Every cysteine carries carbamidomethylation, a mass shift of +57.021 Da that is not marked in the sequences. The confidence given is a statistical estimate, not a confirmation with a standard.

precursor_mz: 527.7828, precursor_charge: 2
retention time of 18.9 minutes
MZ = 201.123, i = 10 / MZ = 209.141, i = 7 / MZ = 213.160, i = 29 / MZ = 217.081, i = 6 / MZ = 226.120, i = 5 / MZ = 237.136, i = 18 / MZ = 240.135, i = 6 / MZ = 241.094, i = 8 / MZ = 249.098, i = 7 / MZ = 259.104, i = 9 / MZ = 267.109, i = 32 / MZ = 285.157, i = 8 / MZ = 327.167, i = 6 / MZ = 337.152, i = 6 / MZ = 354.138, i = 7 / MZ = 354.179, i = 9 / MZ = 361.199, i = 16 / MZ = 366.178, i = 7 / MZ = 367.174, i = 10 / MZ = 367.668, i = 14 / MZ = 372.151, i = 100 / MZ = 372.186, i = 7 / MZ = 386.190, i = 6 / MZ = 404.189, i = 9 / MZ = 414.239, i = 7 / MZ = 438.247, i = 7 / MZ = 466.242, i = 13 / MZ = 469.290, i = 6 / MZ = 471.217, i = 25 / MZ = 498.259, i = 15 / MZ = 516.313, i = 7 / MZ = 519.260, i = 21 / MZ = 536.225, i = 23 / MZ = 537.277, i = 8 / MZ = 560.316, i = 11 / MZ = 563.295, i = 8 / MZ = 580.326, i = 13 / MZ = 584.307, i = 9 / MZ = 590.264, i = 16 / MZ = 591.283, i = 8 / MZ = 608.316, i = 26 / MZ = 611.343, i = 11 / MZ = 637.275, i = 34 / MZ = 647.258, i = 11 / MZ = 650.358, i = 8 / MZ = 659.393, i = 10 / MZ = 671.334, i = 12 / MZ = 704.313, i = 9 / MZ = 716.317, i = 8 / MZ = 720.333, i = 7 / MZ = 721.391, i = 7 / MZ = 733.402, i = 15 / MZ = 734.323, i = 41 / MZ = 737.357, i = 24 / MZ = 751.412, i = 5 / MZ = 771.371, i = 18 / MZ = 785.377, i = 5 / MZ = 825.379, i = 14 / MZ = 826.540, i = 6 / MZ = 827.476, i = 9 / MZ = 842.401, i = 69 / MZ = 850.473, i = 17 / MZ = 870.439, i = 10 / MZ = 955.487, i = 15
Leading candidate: VLGNSLVHES (confidence 0.99)
Modifications: none
Mass error: +5.3 ppm
Matched intensity: 39%
Bond coverage: 7 of 9
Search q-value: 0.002
Observed mass: 1053.551 Da
Termini: one end was not made by the enzyme
Assigned peaks: 372.151 (y3); 471.217 (y4); 584.307 (y5); 671.334 (y6); 785.377 (y7); 842.401 (y8); 955.487 (y9); 213.160 (b2); 217.081 (y2-H2O); 354.138 (y3-H2O); 327.167 (y6-H2O^2); 825.379 (y8-NH3); 519.260 (precursor-NH3^2); 241.094 (int GNS-H2O); 259.104 (int GNS); 285.157 (int LGN); 366.178 (int VHE); 372.186 (int LGNS)

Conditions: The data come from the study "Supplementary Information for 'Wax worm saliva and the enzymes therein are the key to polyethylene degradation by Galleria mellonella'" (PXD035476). Organism(s): Galleria mellonella. Recorded for this sample: material: saliva; time: larva; medium: beeswax. Enzyme used for proteolysis: trypsin. Source instrument: Q Exactive HF.